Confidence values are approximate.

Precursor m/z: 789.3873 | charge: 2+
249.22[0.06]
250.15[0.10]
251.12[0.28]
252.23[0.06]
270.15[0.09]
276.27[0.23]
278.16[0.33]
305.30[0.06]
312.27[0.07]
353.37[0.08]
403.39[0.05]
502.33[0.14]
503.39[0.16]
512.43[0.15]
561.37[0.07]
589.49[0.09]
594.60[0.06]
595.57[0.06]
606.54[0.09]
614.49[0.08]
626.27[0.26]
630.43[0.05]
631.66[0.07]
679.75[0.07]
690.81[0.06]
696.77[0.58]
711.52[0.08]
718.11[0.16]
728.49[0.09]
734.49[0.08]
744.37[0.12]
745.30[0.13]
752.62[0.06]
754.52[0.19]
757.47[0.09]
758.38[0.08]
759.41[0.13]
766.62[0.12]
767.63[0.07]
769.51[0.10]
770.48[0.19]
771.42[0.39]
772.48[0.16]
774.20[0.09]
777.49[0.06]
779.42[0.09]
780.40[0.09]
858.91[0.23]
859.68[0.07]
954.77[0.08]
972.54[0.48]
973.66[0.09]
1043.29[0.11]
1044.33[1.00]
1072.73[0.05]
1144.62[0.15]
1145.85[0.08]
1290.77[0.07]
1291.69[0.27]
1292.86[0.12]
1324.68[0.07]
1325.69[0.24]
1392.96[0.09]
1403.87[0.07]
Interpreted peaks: 512.43 [y4]; 626.27 [y5 +N]; 972.54 [y7 +WC(cam)]; 1144.62 [y9 +TA]; 1291.69 [y10 +F]; 696.77 [y11^2 +T]; 606.54 [b5]; 1290.77 [b10]; 1403.87 [b11 +L]; 769.51 [y6-NH3]; 270.15 [b2-NH3]; 589.49 [b5-NH3]; 973.66 [y7+i]; 1292.86 [y10+i]
Suggested sequence: K(cam)TFTAWC(cam)NSHLR
Probability: 0.45
Could also be: (cam)-KTFTAWC(cam)NSHLR - 0.40
The fragments leave the site open.

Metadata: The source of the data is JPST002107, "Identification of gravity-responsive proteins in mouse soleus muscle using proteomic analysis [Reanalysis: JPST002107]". Sample from Mus musculus. Proteolysis: trypsin. Peptides were fragmented with CID and the spectra were recorded on LTQ Orbitrap Elite. Fragment tolerance: 0.5 m/z.